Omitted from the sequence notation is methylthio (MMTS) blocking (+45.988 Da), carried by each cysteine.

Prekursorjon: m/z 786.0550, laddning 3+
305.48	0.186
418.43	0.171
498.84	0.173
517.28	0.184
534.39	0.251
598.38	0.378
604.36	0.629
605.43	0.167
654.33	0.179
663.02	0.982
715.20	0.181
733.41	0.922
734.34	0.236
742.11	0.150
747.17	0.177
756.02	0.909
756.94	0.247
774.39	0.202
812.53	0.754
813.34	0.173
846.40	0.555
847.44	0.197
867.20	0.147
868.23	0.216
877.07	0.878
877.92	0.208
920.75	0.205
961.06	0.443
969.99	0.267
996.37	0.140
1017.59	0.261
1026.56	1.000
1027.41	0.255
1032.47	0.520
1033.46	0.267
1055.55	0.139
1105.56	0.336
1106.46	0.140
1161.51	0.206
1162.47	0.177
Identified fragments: 517.28 y5+, 604.36 y6+, 733.41 y7+, 846.40 y8+, 1032.47 y9+, 1161.51 y10+, 996.37 b8+, 498.84 b8++, 534.39 b9++, 598.38 b10++, 663.02 b11++, 756.02 b12++, 812.53 b13++, 877.07 b14++, 920.75 b15++, 969.99 b16++, 1026.56 b17++, 1105.56 b19++, 961.06 b16-H2O++, 1017.59 b17-H2O++, 867.20 b7+ or y15++, 605.43 y6+ isotope, 734.34 y7+ isotope, 847.44 y8+ isotope, 1033.46 y9+ isotope, 1162.47 y10+ isotope
Peptide: RNPQQDQEAQEWIESVLGTK
Confidence: 99%
Other contenders: -
Monoisotopic mass: 2355.1455 Da
Explained intensity: 81%
Bonds covered: 11 of 19
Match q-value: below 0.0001
Source protein: Transgelin (BEMITA_LOCUS6531, A0A9P0A9B9)
Protein positions: 15-34
Organism: Bemisia tabaci
Neutral mass: 2355.143 Da

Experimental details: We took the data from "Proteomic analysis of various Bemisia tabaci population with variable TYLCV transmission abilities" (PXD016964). The sample under study is from Bemisia tabaci. Experimental condition: material: whole adult insects; medium: cotton seedlings. The proteins were cleaved with trypsin. The data come from LTQ Orbitrap Velos. Low-resolution MS/MS; allow 0.5 m/z on fragment masses.